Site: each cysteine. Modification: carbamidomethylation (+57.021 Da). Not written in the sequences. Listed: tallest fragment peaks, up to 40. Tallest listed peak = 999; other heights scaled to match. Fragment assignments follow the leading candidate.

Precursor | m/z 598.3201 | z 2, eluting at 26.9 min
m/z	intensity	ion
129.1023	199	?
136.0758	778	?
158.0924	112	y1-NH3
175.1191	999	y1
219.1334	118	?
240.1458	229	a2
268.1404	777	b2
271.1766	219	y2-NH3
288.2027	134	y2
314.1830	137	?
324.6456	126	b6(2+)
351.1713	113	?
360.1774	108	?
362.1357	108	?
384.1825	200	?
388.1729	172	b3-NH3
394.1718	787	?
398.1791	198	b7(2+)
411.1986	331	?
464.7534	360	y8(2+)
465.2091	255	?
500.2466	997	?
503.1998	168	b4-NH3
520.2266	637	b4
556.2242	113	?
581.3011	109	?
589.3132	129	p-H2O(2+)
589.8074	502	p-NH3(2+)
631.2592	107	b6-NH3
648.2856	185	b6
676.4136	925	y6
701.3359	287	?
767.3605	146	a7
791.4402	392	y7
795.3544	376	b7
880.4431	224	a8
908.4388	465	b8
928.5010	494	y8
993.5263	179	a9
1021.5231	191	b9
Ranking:
  [-17.0265]-QRHDGAFLIR - very high, 99%
Mods: cyclisation to pyroglutamate on the N-terminus | Elemental formula: C53H82N18O14 | Mass error: -0.1 ppm | Measured neutral mass: 1194.626 Da | Order not fixed by the main ion series: Q1-R2, G5-A6

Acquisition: Sample origin: Homo sapiens. The sample: clinical group: histologically normal; time: adult; material: monocytes; extract: basic reversed-phase peptide fractionation; method: basic reversed-phase fractionation, LTQ Orbitrap Elite; fraction: 11. Digestion: trypsin. Note that fragmentation was by HCD.